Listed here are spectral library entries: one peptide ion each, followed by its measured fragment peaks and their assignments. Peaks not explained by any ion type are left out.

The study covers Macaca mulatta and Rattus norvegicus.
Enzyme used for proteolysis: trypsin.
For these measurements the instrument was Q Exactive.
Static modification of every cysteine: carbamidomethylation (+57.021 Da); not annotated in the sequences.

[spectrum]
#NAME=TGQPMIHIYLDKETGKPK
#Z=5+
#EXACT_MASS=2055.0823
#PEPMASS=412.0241
m/z, 相対強度 (%), 帰属
147.112, 39, y1
159.076, 29, b2
226.153, 42, y2-18
244.165, 100, y2
287.133, 22, b3
287.168, 10, internal-TGK
357.212, 9, internal-LDK
364.234, 12, internal-IHI
382.189, 9, internal-MIH
384.189, 7, b4
394.237, 22, y7^2
414.216, 11, internal-HIY
429.279, 22, y4
476.932, 8, y12^3
479.242, 49, internal-PMIH
530.329, 60, y5
580.824, 10, y10-18^2
589.822, 21, y10^2
590.657, 8, y15^3
592.328, 26, internal-PMIHI
641.360, 10, y6-18
646.367, 20, y11^2
659.367, 49, y6
714.892, 26, y12^2
771.435, 10, y13^2
787.467, 9, y7
902.496, 10, y8
1015.574, 9, y9
1178.631, 10, y10
1291.714, 7, y11
Posterior probability: 0.99